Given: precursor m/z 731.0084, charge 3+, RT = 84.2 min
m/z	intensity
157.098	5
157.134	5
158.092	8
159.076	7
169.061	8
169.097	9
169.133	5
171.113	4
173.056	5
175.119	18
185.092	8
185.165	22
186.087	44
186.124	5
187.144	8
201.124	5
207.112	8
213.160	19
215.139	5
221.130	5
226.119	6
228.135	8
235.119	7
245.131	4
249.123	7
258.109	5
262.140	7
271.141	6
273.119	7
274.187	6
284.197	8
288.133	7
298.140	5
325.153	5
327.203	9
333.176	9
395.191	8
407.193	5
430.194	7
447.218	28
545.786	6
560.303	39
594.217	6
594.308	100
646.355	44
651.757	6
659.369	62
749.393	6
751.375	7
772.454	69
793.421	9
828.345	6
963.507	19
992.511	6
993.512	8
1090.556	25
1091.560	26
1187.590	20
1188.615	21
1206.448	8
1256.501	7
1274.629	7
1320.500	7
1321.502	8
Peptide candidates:
#1 ASFTPHMDM(ox)GDNVIVINADK: weak
#2 ASFTPHM(ox)DMGDNVIVINADK: weak
The site of the modification is ambiguous.
From protein: Large ribosomal subunit protein uL13 (rplM, Q5LSS5) | Location: 42-61
Fragment annotation, assuming the first: 262.140 -> y2 | 333.176 -> y3 | 447.218 -> y4 | 560.303 -> y5 | 659.369 -> y6 | 772.454 -> y7 | 159.076 -> b2 | 407.193 -> b4 | 1206.448 -> b11 | 1320.500 -> b12 | 430.194 -> y4-NH3 | 288.133 -> b3-H2O | 1256.501 -> b12-CH4SO | 651.757 -> b12-H2O 2+ | 327.203 -> NVI internal | 1321.502 -> b12 iso1
Probable co-eluting peptide: NASPPAEFPPASFK, 2+, precursor 730.37. Ions: 186.087 -> b2 | 273.119 -> b3 | 646.355 -> y6 | 793.421 -> y7 | 1090.556 -> y10

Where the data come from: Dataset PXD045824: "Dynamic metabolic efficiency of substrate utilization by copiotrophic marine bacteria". Species in the dataset: Alteromonas macleodii and Ruegeria pomeroyi DSS-3. Recorded for this sample: strain: DSS-3; material: cells; medium: acetate. Protein digestion was performed with trypsin. The instrument used was Orbitrap Fusion.